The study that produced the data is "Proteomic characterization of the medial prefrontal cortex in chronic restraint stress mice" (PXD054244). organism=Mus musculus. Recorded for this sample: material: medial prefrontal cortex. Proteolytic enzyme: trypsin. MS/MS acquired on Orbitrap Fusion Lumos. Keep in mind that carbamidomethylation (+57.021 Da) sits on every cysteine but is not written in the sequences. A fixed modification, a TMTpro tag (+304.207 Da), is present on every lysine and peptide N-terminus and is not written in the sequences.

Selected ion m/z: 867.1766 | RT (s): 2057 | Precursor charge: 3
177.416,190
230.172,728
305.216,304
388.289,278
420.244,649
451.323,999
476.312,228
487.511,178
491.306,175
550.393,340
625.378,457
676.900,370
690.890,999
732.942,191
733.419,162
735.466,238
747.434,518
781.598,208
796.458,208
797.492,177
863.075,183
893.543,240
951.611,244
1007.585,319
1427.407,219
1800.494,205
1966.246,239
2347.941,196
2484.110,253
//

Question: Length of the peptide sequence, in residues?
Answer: It has 16 residues.

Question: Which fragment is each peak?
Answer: 451.32 (y1); 690.89 (b7++); 420.24 (b1); 747.43 (b8++); 625.38 (b6++); 550.39 (y2); 1007.59 (y7); 305.22 (tag ion); 951.61 (b3); 893.54 (y6); 735.47 (y4); 476.31 (b3++)

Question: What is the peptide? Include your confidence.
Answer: DVKPSNMLVNTGGQVK
Conf.: almost certain

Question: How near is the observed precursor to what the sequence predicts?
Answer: m/z calculated: 867.1734. Resulting error: +3.6 ppm.

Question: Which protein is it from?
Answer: Dual specificity mitogen-activated protein kinase kinase 5 (Map2k5, Q9WVS7), residues 283 to 298.

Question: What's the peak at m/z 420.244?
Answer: Peak at m/z 420.244, assigned b1: the first residue (D), charge 1+.

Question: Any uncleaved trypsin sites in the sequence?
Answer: None were missed.